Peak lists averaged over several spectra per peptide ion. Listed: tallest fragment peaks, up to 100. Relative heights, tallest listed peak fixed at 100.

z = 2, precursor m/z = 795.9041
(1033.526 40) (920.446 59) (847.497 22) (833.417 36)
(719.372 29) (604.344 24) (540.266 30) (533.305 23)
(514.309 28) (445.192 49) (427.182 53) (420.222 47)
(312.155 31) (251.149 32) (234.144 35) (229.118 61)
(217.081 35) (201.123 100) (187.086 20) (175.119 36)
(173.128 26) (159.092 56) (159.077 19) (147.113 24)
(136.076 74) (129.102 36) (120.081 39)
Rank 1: DIDTLISNN(+0.98)ALWSK
Match confidence: 90%
Also possible: DIDTLISN(+0.98)NALWSK - 5%
The doubt is over which residue is modified.
Modified residues: deamidation on N9; Bond coverage: 11 of 13; Order not shown by the fragments: D1-I2, D3-T4
Identified fragments (top candidate): 129.102 -> y1-H2O | 147.113 -> y1 | 159.092 -> immonium W | 201.123 -> a2 | 217.081 -> DT internal | 229.118 -> b2 | 234.144 -> y2 | 420.222 -> y3 | 427.182 -> b4-H2O | 445.192 -> b4 | 533.305 -> y4 | 540.266 -> b5-H2O | 604.344 -> y5 | 719.372 -> y6 | 833.417 -> y7 | 920.446 -> y8 | 1033.526 -> y9

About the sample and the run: organism=Escherichia coli. These are HCD spectra.